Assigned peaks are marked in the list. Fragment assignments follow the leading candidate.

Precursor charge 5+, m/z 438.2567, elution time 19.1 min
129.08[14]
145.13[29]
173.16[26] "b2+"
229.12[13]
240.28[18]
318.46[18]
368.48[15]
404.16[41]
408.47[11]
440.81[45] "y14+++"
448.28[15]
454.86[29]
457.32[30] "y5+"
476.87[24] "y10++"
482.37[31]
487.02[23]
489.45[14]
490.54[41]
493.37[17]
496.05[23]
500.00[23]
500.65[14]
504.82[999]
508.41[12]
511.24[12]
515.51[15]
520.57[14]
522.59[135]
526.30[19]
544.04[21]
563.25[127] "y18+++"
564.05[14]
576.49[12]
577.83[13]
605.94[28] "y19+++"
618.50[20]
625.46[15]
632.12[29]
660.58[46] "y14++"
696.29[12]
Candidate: TAAEKPAAKPAAKPAAAK(cam)PAAAK, probability 45% or TAAEKPAAKPAAK(cam)PAAAKPAAAK, probability 10%

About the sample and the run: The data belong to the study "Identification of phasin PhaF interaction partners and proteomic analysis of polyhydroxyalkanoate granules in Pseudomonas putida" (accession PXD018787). Origin (species): Pseudomonas putida KT2440. The sample: strain: KT2440; material: soluble cell lysate, Ni-Sepharose eluate; treatment: His6-PhaF bait pull-down; medium: M63 nitrogen-limited minimal medium with 15 mM sodium octanoate; time: 24 hours; extract: Ni-Sepharose affinity elution. The sample was digested using trypsin. Data were collected with CID fragmentation on LTQ Orbitrap Velos. Fragments were measured at unit resolution, so match them within 0.5 m/z.